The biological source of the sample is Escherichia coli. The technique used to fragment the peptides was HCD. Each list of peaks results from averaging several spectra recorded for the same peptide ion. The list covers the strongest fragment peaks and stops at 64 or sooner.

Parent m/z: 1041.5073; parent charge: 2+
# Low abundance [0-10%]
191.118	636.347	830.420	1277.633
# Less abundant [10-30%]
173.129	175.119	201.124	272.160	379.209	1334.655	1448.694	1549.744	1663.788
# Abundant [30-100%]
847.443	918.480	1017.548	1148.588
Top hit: TVAFNTNGEMVAPNGSIGFR
Est. probability: 99%
Mods: none | Chemical formula: C90H140N26O29S | Calculated mass: 2081.0000 Da | Bonds covered: 14 of 19 | Taxon: Escherichia coli | Stretches of unproven order: T1-V2, P13-N14, G15-I17, G18-F19
Peak labels: 173.129 [a2]; 175.119 [y1]; 201.124 [b2]; 272.160 [b3]; 379.209 [y3]; 636.347 [y6]; 830.420 [y8-17]; 847.443 [y8]; 918.480 [y9]; 1017.548 [y10]; 1148.588 [y11]; 1277.633 [y12]; 1334.655 [y13]; 1448.694 [y14]; 1549.744 [y15]; 1663.788 [y16]